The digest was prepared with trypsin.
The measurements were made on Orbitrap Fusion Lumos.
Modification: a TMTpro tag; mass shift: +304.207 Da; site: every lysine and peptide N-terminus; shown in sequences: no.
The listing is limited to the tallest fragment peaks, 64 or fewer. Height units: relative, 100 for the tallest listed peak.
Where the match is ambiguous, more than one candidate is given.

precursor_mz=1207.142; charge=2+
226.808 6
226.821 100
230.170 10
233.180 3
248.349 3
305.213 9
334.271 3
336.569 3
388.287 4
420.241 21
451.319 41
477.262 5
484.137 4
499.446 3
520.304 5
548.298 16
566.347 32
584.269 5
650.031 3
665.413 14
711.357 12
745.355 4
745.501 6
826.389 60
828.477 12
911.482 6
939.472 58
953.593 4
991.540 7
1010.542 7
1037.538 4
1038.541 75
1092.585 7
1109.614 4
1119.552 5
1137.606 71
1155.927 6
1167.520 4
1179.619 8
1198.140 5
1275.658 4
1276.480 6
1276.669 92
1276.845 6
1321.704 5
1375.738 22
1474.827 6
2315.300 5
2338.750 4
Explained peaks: 451.319 y1+; 566.347 y2+; 665.413 y3+; 828.477 y4+; 991.540 y5+; 1092.585 y6+; 1179.619 y7+; 1276.669 y8+; 1375.738 y9+; 420.241 b1+; 477.262 b2+; 548.298 b3+; 711.357 b4+; 826.389 b5+; 939.472 b6+; 1038.541 b7+; 1137.606 b8+; 1321.704 b10+; 520.304 a3+; 911.482 a6+; 1010.542 a7+; 1109.614 a8+; 1198.140 prec-H2O++; 305.213 cleaved tag
Likeliest peptide: DGAYDLVVPSTYYVDK
Reliability: almost certain, 99%
PTMs: only the fixed ones | Molecular formula: C99[13C]14H171N19[15N]4O34